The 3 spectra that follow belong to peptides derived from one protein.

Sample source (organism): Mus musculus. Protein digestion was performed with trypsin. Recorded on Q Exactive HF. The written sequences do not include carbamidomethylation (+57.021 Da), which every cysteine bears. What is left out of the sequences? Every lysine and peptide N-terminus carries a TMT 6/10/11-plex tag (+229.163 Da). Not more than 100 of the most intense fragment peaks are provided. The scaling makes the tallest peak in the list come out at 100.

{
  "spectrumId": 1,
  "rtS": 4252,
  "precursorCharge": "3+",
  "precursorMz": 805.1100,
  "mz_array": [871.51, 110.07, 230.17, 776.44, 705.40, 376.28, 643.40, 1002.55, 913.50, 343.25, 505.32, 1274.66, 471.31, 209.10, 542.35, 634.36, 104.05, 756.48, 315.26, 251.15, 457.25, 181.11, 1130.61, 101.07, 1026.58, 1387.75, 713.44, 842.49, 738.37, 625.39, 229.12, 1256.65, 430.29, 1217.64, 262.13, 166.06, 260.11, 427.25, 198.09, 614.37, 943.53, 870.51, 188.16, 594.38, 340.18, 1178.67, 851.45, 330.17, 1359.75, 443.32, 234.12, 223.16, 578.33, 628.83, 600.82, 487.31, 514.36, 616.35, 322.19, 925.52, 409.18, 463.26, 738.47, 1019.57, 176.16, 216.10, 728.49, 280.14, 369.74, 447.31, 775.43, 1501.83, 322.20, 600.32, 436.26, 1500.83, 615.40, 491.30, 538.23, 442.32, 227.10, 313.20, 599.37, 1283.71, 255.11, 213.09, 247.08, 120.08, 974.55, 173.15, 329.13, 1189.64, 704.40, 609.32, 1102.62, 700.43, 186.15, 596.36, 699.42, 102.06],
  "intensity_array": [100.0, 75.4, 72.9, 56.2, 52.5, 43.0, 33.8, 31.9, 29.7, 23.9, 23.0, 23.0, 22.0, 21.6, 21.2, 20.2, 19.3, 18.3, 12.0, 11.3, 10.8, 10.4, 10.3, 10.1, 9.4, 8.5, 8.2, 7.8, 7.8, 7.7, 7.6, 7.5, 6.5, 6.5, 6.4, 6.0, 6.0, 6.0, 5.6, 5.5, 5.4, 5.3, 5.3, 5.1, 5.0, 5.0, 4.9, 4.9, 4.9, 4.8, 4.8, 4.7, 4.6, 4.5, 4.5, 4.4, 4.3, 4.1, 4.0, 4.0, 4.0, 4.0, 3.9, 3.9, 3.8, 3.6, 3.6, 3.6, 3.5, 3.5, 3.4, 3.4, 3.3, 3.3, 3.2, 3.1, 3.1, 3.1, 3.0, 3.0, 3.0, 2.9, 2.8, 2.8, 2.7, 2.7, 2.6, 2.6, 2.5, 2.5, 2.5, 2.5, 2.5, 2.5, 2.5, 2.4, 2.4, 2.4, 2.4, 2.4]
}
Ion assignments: immonium Q (101.07); immonium E (102.06); immonium M (104.05); immonium H (110.07); internal HA-CO (181.11); internal QS-H2O (198.09); internal HA (209.10); internal QS (216.10); internal IH-CO (223.16); internal LD (229.12); intact tag (230.17); internal DM (247.08); internal IH (251.15); internal MQ (260.11); internal HAA (280.14); a1 (315.26); internal IHA (322.19); internal TLD (330.17); b1 (343.25); y1 (376.28); internal HAAE (409.18); a2 (443.32); y6++ (457.25); b2 (471.31); y2-H2O (487.31); y2 (505.32); a3 (514.36); b3 (542.35); a4 (615.40); y3-H2O (616.35); b4-H2O (625.39); y3 (634.36); b4 (643.40); y4 (705.40); a5 (728.49); b5-H2O (738.47); b5 (756.48); y5 (776.44); b6 (871.51); y6 (913.50); a7 (974.55); b7 (1002.55); y7 (1026.58); a8 (1102.62); b8 (1130.61); y9-H2O (1178.67); a9 (1189.64); b9 (1217.64); b10-H2O (1256.65); b10 (1274.66); y10 (1283.71); a11 (1359.75); b11 (1387.75); b12 (1500.83); b12 M+1 (1501.83)
First choice: LQATLDMQSGIIHAAEEK
Match confidence: 0.99

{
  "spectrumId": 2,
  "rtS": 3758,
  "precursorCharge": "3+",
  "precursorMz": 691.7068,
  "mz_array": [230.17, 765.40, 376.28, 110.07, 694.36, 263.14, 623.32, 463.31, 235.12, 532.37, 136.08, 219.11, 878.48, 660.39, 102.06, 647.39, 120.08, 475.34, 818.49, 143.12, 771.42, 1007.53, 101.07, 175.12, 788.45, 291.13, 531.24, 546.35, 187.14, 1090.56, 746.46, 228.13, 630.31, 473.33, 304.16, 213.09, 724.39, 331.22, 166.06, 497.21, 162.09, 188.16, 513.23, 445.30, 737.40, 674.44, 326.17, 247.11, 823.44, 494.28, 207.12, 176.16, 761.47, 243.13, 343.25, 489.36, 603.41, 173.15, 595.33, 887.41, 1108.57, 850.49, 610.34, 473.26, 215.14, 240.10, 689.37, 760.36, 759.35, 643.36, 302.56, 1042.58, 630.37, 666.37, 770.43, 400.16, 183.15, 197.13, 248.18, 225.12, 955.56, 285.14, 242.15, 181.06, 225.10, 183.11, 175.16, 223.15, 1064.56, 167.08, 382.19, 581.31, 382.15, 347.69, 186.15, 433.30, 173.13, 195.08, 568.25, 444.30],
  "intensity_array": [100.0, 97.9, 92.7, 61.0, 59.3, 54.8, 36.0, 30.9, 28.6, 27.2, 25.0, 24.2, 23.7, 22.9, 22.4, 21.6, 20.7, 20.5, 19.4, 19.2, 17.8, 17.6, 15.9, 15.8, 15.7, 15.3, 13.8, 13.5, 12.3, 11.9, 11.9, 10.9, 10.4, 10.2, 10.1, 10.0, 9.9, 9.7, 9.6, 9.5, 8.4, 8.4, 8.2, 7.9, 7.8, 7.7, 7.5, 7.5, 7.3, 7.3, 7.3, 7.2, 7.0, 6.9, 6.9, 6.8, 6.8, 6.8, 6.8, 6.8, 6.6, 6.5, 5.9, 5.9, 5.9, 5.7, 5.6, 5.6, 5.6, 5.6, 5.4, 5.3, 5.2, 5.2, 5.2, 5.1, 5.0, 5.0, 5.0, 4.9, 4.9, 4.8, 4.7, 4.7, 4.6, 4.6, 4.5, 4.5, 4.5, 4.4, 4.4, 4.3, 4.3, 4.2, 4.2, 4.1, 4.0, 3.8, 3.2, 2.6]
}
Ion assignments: immonium Q (101.07); immonium E (102.06); immonium Y (136.08); y2-H2O++ (223.15); intact tag (230.17); b1 (331.22); y1 (376.28); y2-H2O (445.30); y2 (463.31); b2 (494.28); y3-CH4SO (546.35); a3 (595.33); y3 (610.34); b3 (623.32); y4-CH4SO (660.39); a4 (666.37); b4 (694.36); y4 (724.39); a5 (737.40); b5 (765.40); y5-CH4SO (788.45); a6 (850.49); b6 (878.48); b7 (1007.53); b8-H2O (1090.56); b8 (1108.57)
First choice: TYEAALETIQNM[+15.9949]SK
Match confidence: 0.99

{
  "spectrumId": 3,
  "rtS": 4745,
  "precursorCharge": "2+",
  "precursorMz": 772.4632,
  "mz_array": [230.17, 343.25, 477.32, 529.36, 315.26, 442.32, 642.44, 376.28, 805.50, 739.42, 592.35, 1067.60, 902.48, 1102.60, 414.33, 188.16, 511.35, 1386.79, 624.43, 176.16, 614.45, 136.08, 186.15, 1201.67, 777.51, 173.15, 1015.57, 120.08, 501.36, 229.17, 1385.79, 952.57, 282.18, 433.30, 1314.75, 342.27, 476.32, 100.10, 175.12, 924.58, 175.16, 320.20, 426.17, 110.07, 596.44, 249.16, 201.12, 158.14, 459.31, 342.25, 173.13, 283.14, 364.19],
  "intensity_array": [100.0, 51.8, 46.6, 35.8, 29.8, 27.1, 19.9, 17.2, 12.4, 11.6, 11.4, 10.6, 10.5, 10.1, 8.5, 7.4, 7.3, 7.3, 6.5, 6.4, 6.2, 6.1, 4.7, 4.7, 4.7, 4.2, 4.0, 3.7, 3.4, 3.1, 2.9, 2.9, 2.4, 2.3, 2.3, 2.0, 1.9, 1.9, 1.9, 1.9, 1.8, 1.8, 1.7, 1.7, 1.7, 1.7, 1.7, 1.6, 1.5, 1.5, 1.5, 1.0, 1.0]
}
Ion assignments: immonium F (120.08); immonium Y (136.08); internal SL-CO (173.13); internal SL (201.12); intact tag (230.17); a1 (315.26); b1 (343.25); internal SLY (364.19); y1 (376.28); a2 (414.33); internal YFD (426.17); b2 (442.32); y2-H2O (459.31); y2 (477.32); a3 (501.36); b3-H2O (511.35); b3 (529.36); y3 (592.35); a4 (614.45); b4-H2O (624.43); b4 (642.44); y4 (739.42); a5 (777.51); b5 (805.50); y5 (902.48); a6 (924.58); b6 (952.57); y6 (1015.57); b7 (1067.60); y7 (1102.60); y8 (1201.67)
First choice: LVSLYFDTK
Match confidence: 0.99

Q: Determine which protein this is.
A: 26S proteasome non-ATPase regulatory subunit 11 (Psmd11, Q8BG32).

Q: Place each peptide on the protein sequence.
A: LVSLYFDTK (133-141), LQATLDMQSGIIHAAEEK (206-223), TYEAALETIQNMSK (396-409).

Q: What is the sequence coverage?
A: 10% coverage, from 41 of 422 residues.